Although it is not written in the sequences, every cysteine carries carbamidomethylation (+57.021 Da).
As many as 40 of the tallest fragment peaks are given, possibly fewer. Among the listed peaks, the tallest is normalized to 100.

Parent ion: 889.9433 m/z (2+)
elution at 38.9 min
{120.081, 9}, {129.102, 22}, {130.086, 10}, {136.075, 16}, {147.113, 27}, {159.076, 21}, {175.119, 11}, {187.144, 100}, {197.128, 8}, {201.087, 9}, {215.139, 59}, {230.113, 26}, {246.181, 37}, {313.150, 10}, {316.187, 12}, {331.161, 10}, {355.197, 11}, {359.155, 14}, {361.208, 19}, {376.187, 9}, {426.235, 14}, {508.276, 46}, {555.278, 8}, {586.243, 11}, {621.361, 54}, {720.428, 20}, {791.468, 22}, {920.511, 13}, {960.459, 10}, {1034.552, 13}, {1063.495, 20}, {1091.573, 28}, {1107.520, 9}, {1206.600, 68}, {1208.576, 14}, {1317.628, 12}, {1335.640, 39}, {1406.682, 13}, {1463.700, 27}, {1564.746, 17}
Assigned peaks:
| m/z | ion |
|---|---|
| 120.08 | imm. F |
| 129.10 | y1-H2O |
| 130.09 | y1-NH3 |
| 147.11 | y1 |
| 159.08 | internal TG |
| 187.14 | a2 |
| 197.13 | b2-H2O |
| 201.09 | internal AE |
| 215.14 | b2 |
| 230.11 | internal TGA |
| 246.18 | y2 |
| 316.19 | b3 |
| 355.20 | b4-H2O |
| 359.16 | internal TGAE |
| 361.21 | y3 |
| 376.19 | internal IFD |
| 426.24 | b5-H2O |
| 508.28 | y4 |
| 555.28 | b6-H2O |
| 621.36 | y5 |
| 720.43 | y6 |
| 791.47 | y7 |
| 920.51 | y8 |
| 1034.55 | y9 |
| 1091.57 | y10 |
| 1206.60 | y11 |
| 1317.63 | y12-H2O |
| 1335.64 | y12 |
| 1406.68 | y13 |
| 1463.70 | y14 |
| 1564.75 | y15 |
Best hit: TLTGAEN[Deamidated]GNEAVIFDVK
Confidence in the match: 99%
Precursor mass error: -0.8 ppm
Explained intensity: 88%
Neutral mass: 1777.872 Da

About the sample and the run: Proteolytic enzyme: trypsin. Which instrument and fragmentation? Q Exactive HF and HCD.